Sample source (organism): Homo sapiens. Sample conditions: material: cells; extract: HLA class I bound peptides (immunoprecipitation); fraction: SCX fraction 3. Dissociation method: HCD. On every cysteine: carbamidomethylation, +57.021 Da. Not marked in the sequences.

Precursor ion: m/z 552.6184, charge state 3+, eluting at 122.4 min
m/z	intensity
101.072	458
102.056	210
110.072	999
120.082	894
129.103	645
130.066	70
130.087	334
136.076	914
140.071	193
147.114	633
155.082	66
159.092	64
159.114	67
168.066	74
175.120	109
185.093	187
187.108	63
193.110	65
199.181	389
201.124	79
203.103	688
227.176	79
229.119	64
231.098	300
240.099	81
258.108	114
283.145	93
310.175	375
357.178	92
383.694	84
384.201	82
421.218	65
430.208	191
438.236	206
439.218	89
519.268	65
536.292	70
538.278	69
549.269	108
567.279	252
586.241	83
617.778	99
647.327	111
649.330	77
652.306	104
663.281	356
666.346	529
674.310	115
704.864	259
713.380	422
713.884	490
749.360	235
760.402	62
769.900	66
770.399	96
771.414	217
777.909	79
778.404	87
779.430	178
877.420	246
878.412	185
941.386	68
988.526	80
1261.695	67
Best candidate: TETRFNQLVEQYK [0.99]
Modified residues: none
Molecular formula: C73H114N20O24
Mass error: +1.1 ppm
Intensity explained: 67%
Cleavages seen: 9 of 12
Protein match: RNA-binding protein 28 (RBM28, Q9NW13)
Residues: 726-738
Taxon: Homo sapiens
Fragment annotation: 101.072: immonium Q; 102.056: immonium E; 120.082: immonium F; 129.103: y1-H2O+; 130.087: y1-NH3+; 136.076: immonium Y; 147.114: y1+; 201.124: internal VE-CO; 203.103: a2+; 229.119: internal VE; 231.098: b2+; 240.099: internal EQ-H2O; 258.108: internal EQ; 310.175: y2+; 357.178: internal VEQ; 430.208: b7-H2O++; 438.236: y3+; 439.218: b7++; 519.268: internal TRFN; 549.269: y4-H2O+; 567.279: y4+; 666.346: y5+; 704.864: y11-NH3++; 713.380: y11++; 713.884: y11++ isotope; 749.360: b6+; 777.909: y12++; 778.404: y12++ isotope; 779.430: y6+; 877.420: b7+